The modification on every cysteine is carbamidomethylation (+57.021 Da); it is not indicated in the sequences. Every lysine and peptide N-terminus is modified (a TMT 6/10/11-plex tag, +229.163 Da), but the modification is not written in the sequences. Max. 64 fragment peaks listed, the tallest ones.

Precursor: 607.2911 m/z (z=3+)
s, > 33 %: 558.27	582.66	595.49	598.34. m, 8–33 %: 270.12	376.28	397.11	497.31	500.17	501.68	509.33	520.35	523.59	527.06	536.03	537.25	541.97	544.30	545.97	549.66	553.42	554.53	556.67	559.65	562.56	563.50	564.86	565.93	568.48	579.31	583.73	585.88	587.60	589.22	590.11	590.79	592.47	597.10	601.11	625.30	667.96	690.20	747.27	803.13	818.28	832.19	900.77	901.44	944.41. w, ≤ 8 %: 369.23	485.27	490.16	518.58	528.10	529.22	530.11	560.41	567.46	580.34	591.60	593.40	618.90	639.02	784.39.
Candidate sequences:
1. LSEGPAAM(ox)AGPGS(ph)PPR (near certain, 99%)
Molecular formula: C71[13C]4H124N20[15N]O27PS
Theoretical neutral mass: 1818.8538 Da
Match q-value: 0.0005
Source protein: AP-4 complex accessory subunit RUSC2 (RUSC2, Q8N2Y8)
Fragment assignments:
mz,ion
369.23,y3+
501.68,b8++
518.58,y10++
536.03,y4+
537.25,b9++
565.93,b10++
582.66,y13-H3PO4++
598.34,b4-H2O+
690.20,y6+
747.27,y7+
784.39,b6+
818.28,y8+

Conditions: Organism(s): Homo sapiens. Conditions of this sample: strain: HEK293T; material: cells; extract: phosphopeptide enrichment (Fe-NTA); fraction: 5. Protein cleavage by trypsin. Mass spectrometer Orbitrap Fusion Lumos, fragmentation CID. Fragments were measured at unit resolution, so match them within 0.5 m/z.